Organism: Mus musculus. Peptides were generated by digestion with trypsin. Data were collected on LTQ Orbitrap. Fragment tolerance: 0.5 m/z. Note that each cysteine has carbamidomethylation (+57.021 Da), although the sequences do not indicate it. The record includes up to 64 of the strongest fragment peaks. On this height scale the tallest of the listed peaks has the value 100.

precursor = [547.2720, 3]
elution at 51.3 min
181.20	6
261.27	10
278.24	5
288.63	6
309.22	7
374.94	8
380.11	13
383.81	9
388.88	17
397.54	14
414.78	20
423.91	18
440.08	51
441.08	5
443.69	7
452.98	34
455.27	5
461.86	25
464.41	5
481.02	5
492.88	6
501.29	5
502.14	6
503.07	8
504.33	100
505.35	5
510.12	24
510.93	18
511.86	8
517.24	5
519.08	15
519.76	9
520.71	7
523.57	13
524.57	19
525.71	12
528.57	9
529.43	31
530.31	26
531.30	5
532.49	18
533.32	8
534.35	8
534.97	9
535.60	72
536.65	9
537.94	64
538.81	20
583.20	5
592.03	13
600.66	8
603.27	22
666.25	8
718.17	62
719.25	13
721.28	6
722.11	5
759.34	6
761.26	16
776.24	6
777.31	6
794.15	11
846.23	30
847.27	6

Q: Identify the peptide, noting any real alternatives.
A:
1. QQHLSSLQDYMQR[+6.0201] (confidence 99%)

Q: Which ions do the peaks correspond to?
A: 181.20 y1 | 309.22 y2 | 440.08 y3 | 603.27 y4 | 718.17 y5 | 846.23 y6 | 423.91 y6^2 | 523.57 y8^2 | 794.15 b7 | 397.54 b7^2 | 519.08 b9^2 | 600.66 b10^2 | 666.25 b11^2 | 776.24 b7-H2O | 510.12 b9-H2O^2 | 461.86 b8^2 or y11^3 | 441.08 y3 isotope | 719.25 y5 isotope | 847.27 y6 isotope

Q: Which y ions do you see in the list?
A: y1, y2, y3, y4, y5, y6 and y8.

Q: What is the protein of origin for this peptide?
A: Periplakin (Ppl, Q9R269), residues 207 to 219.

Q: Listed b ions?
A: b7, b9, b10 and b11.